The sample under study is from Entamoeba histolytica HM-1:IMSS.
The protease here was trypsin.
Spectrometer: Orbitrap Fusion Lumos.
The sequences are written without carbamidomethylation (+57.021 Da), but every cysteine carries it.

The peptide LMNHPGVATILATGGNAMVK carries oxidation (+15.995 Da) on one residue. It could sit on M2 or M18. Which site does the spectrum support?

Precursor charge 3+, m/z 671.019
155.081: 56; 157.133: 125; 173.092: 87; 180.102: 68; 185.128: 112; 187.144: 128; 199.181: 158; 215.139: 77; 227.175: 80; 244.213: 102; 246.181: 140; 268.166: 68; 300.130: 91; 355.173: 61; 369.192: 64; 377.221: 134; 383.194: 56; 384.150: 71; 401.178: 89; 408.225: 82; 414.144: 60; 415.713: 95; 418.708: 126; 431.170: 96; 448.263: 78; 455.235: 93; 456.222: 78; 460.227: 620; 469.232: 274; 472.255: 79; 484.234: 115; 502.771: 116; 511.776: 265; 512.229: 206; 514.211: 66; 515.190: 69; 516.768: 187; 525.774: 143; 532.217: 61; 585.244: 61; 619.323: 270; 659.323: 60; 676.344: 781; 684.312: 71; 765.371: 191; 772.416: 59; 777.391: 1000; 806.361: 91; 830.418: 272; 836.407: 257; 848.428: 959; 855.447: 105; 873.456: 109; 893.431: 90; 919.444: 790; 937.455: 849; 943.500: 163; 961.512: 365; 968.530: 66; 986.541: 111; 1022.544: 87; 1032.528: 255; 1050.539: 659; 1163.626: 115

Localization to M2 is in line with y_8 at 777.391, y_9 at 848.428 and b_9 at 937.455; localization to M18 is not. The modified site is M2, giving LM(+15.99)NHPGVATILATGGNAMVK.

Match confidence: almost certain, 99%
Peak annotations: internal-PG (155.081), internal-LA-CO (157.133), internal-AT (173.092), internal-LA (185.128), internal-TI-CO (187.144), internal-IL-CO (199.181), internal-TI (215.139), internal-IL (227.175), y_2 (246.181), internal-GGNA (300.130), y_3 (377.221), b_7^2 (383.194), y_9-H2O^2 (415.713), b_8^2 (418.708), y_4 (448.263), b_9-H2O^2 (460.227), b_9^2 (469.232), y_10-H2O^2 (472.255), a_4 (484.234), b_4 (512.229), b_10-H2O^2 (516.768), b_10^2 (525.774), y_6 (619.323), y_7-NH3 (659.323), y_7 (676.344), b_7 (765.371), y_8 (777.391), y_9-H2O (830.418), b_8 (836.407), y_9 (848.428), b_9-CH4SO (873.456), b_9-H2O (919.444), b_9 (937.455), y_10-H2O (943.500), y_10 (961.512), b_10-CH4SO (986.541), a_10 (1022.544), b_10-H2O (1032.528), b_10 (1050.539), b_11 (1163.626)